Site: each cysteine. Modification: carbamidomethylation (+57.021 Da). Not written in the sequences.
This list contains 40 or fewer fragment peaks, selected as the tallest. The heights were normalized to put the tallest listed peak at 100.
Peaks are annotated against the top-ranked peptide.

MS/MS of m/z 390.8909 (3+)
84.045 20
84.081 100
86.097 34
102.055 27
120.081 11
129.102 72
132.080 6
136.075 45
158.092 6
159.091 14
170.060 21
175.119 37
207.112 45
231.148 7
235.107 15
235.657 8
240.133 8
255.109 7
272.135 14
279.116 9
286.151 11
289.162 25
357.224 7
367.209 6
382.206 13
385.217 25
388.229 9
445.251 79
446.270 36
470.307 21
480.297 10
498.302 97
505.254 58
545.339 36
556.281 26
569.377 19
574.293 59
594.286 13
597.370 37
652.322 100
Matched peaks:
175.119: y1
289.162: y2
388.229: y3
445.251: y4
574.293: y5
286.151: b2
385.217: b3
498.302: b4
597.370: b5
158.092: y1-NH3
272.135: y2-NH3
556.281: y5-H2O
367.209: b3-H2O
102.055: a1
357.224: a3
470.307: a4
569.377: a5
84.045: imm. E-H2O
86.097: imm. L/I
Best match: ERVLVEGVNR (very high, 99%)
Molecular formula: C49H87N17O16
Monoisotopic mass: 1169.6517 Da
Intensity explained: 47%
Taxon: Amycolatopsis mediterranei
Measured neutral mass: 1169.651 Da
Order not fixed by the main ion series: E1-R2

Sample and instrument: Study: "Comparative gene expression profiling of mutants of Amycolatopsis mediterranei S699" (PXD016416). Taxonomy: Amycolatopsis mediterranei S699. Experimental condition: material: cells. The enzyme used for digestion was trypsin. Run on Q Exactive.